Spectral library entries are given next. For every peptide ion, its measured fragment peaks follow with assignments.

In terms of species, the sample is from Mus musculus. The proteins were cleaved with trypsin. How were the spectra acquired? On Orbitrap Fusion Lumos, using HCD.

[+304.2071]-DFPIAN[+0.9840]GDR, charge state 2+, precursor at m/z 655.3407
[112.087,2] [Imm-R-NH3]
[158.093,4] [y1-NH3]
[175.119,34] [y1]
[178.256,3]
[178.266,2]
[183.149,2]
[210.026,1]
[230.171,7]
[232.177,2]
[268.141,3]
[273.120,3] [y2-NH3]
[282.181,2] [internal-PIA]
[288.084,2] [internal-N[+0.9840]GD]
[289.030,3]
[289.145,5]
[305.215,3] [whole tag]
[312.131,2]
[329.157,2] [y3-H2O]
[330.141,4] [y3-NH3]
[332.685,2]
[347.168,100] [y3]
[373.148,2]
[389.198,2]
[397.208,2] [internal-PIAN[+0.9840]]
[416.189,7]
[420.242,29] [b1]
[427.157,2]
[444.184,6] [y4-H2O]
[445.169,8] [y4-NH3]
[451.320,2]
[462.195,28] [y4]
[516.206,3] [y5-NH3]
[533.232,5] [y5]
[539.316,7] [a2]
[554.304,2]
[555.185,4]
[555.308,9]
[567.311,24] [b2]
[646.332,2] [parent-H2O++]
[664.364,5] [b3]
[726.342,2] [y7-NH3]
[743.370,11] [y7]
[749.452,5] [a4]
[777.449,12] [b4]
[820.494,2] [a5]
[848.485,9] [b5]
[866.496,2]
[872.430,4] [y8-H2O]
[873.415,1] [y8-NH3]
[890.439,52] [y8]
[963.512,18] [b6]
[1005.465,3]
[1080.509,4]
[1131.522,3]
[1132.514,4]
[1134.523,4]
[1135.551,5] [b8]
[1136.522,2]
[1137.532,5]
[1149.536,23]
[1152.548,19]
[1153.551,20]
[1155.554,19]
[1179.534,2]
How sure: 0.99